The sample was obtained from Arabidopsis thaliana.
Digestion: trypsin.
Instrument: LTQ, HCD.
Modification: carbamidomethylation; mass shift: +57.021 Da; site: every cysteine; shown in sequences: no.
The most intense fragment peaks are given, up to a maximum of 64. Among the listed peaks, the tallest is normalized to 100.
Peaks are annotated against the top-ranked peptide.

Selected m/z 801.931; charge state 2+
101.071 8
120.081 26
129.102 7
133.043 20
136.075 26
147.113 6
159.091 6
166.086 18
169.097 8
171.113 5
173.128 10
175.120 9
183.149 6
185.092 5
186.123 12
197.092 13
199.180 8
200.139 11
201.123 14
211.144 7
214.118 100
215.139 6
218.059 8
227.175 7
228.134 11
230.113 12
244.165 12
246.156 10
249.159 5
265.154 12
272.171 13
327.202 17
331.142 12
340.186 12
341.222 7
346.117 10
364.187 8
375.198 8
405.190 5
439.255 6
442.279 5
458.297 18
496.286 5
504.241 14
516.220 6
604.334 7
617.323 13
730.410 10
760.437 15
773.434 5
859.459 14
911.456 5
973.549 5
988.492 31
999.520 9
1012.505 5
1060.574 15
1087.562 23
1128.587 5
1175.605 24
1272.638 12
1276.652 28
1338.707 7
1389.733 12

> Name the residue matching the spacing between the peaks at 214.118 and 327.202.
The observed gap, 113.084, agrees with the residue mass of leucine or isoleucine (L/I), 113.084.

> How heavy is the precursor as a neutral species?
A neutral mass of 1601.847 Da follows from (m/z − 1.00728) × 2.

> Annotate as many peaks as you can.
* 166.09 = y(1)+ +F
* 265.15 = y(2)+ +V
* 604.33 = y(5)+ +PLE
* 760.44 = y(6)+ +R
* 973.55 = y(8)+ +NV
* 1060.57 = y(9)+ +S
* 1175.61 = y(10)+ +D
* 1276.65 = y(11)+ +T
* 1389.73 = y(12)+ +L
* 214.12 = b(2)+ +VN
* 327.20 = b(3)+ +L
* 999.52 = b(9)+
* 1338.71 = b(12)+ +PLE
* 197.09 = b(2)-NH3+
* 186.12 = a(2)+
* 183.15 = int PL-CO
* 200.14 = int NL-CO
* 211.14 = int PL
* 215.14 = int LT
* 228.13 = int NL
* 340.19 = int PLE
* 439.26 = int PLEV
* 496.29 = int RPLE
* 120.08 = imm(F)

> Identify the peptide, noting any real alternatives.
VNLTDSNVRPLEVF 0.99

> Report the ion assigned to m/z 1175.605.
Ion y(10)+ is the peak at m/z 1175.605: the last 10 residues (DSNVRPLEVF), charge 1+.

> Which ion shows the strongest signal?
m/z 214.118 is labelled b(2)+, which refers to the first 2 residues (VN), charge 1+.

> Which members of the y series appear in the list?
y1, y2, y5, y6, y8, y9, y10, y11 and y12.